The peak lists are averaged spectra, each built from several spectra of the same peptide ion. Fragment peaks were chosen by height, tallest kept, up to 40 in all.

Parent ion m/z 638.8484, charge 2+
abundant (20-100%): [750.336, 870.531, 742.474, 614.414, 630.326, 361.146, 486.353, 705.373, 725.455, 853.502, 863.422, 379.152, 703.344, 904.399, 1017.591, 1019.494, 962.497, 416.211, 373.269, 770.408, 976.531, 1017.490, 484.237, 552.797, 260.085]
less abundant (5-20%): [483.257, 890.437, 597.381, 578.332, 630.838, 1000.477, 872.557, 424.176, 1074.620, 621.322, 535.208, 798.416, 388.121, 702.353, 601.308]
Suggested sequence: SDGFQQQLIIK (confidence 99%)
Modified residues: none
Calculated mass: 1275.6823 Da
Explained intensity: 51%
Bond coverage: 8 of 10
What each peak is: 373.269 y3 | 486.353 y4 | 614.414 y5 | 742.474 y6 | 870.531 y7 | 1017.591 y8 | 1074.620 y9 | 260.085 b3 | 535.208 b5 | 904.399 b8 | 1017.490 b9 | 597.381 y5-NH3 | 725.455 y6-NH3 | 853.502 y7-NH3 | 1000.477 b9-NH3 | 630.326 p-NH3 2+ | 630.838 p-NH3 2+ M+1

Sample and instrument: The sample was prepared from Zea mays. Fragmentation by CID.